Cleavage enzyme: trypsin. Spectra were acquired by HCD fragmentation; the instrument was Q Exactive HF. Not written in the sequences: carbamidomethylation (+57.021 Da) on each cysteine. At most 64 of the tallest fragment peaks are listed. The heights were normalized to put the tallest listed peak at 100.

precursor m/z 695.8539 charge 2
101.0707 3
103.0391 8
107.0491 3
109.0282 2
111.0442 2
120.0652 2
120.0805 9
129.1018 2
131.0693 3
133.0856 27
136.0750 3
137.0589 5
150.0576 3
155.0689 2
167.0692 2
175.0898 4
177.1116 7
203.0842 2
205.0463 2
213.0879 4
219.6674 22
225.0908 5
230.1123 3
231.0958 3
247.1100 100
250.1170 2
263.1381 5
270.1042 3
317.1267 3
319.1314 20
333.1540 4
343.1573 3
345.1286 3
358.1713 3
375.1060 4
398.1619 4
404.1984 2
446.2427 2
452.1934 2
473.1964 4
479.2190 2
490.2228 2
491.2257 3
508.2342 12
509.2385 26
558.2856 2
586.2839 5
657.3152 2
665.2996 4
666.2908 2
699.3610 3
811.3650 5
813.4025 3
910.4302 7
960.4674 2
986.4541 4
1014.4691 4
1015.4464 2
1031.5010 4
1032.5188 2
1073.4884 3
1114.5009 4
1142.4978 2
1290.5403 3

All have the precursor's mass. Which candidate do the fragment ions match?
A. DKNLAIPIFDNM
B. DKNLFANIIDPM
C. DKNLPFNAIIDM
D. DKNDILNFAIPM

Answer D: DKNDILNFAIPM. The number of matched b and y ions is 2 for A, 3 for B, 2 for C and 9 for D.

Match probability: 99%
Peak labels: y2 at 247.1100; Imm-F at 120.0805; b5 at 586.2839; b9 at 1031.5010; b4 at 473.1964; b9-17 at 1014.4691; internal NFA at 333.1540; b7 at 813.4025; y1 at 150.0576; b6 at 699.3610; internal NDI at 343.1573; b3 at 358.1713; a5 at 558.2856; b8 at 960.4674